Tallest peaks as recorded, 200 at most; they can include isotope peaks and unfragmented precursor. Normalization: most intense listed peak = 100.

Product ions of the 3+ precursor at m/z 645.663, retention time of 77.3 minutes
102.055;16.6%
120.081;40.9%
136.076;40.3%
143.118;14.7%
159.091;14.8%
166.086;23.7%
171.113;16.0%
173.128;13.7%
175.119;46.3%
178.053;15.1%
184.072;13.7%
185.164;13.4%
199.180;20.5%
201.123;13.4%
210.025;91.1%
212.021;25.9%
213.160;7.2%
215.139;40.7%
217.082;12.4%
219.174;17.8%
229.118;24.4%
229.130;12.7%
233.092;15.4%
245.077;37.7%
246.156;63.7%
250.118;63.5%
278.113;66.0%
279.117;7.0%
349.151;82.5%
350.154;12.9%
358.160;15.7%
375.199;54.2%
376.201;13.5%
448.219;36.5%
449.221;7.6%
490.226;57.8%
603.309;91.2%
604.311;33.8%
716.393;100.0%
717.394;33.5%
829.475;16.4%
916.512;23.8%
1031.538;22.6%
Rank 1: NYAVIDEVDSILIDEAR 99%
PTMs: none | Calculated monoisotopic mass: 1933.9633 Da | Bond coverage: 12 of 16 | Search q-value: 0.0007 | Observed mass: 1933.967 Da | Termini: one end was not made by the enzyme | Stretches of unproven order: N1-Y2, I5-V8
Fragment assignments: y1 +R at 175.119 | y2 +A at 246.156 | y3 +E at 375.199 | y4 +D at 490.226 | y5 +I at 603.309 | y6 +L at 716.393 | y7 +I at 829.475 | y8 +S at 916.512 | y9 +D at 1031.538 | b2 +NY at 278.113 | b3 +A at 349.151 | b4 +V at 448.219 | y2-17 at 229.130 | a2 at 250.118 | internal AV-28 at 143.118 | internal AV at 171.113 | internal SI-28 at 173.128 | internal VI-28 at 185.164 | internal SI at 201.123 | internal VI at 213.160 | internal DE-28 at 217.082 | internal ID at 229.118 | internal DE at 245.077 | internal IDE at 358.160 | immonium E at 102.055 | immonium Y at 136.076 | b2 iso1 at 279.117 | b3 iso1 at 350.154 | y3 iso1 at 376.201 | b4 iso1 at 449.221 | y5 iso1 at 604.311 | y6 iso1 at 717.394

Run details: The sample was obtained from Synechococcus elongatus PCC 7942 = FACHB-805. Experimental condition: strain: PCC 7942; material: isolated thylakoid membranes; genotype: wild type; medium: BG11; treatment: growth light (40 µmol photons m-2 s-1); time: 14 days. Enzyme: trypsin. Spectra were acquired on Q Exactive.